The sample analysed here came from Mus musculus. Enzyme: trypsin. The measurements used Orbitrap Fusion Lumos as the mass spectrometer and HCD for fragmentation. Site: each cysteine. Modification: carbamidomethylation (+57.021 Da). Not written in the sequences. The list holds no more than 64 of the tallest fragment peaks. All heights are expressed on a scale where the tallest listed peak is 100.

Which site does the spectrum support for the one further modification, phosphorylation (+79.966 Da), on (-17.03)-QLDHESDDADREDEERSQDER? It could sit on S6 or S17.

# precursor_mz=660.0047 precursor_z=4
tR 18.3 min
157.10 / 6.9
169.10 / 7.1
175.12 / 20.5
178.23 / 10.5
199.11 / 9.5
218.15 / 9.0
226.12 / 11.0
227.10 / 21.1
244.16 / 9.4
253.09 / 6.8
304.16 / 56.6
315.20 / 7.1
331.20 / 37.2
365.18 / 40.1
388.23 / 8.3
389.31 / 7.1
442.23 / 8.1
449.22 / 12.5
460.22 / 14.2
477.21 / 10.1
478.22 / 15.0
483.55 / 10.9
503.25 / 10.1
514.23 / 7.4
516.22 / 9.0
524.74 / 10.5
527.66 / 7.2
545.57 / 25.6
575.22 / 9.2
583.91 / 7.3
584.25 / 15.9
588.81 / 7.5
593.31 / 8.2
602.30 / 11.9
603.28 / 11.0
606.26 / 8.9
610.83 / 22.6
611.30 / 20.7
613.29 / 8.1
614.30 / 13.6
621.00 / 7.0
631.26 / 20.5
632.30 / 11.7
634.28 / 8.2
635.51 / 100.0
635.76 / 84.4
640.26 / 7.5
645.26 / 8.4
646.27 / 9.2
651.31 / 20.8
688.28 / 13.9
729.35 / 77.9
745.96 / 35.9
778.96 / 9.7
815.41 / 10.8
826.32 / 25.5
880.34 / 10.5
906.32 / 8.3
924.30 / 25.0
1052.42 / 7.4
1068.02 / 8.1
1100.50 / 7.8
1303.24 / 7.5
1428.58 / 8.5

Supporting ion data: y7 2+ at 460.22, y11 3+ at 483.55 and y13 3+ at 545.57. Fit: S6, not S17. The modification is assigned to S6: (-17.03)-QLDHES(+79.97)DDADREDEERSQDER.

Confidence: confident
Annotated peaks: y1 175.12, y2 304.16, a4 449.22, y7 2+ 460.22, b4 477.21, y11 3+ 483.55, y8-NH3 2+ 516.22, y8 2+ 524.74, y13 3+ 545.57, y14 3+ 583.91, y5 634.28, precursor-H3PO4 4+ 635.51, precursor-H3PO4 4+ isotope 635.76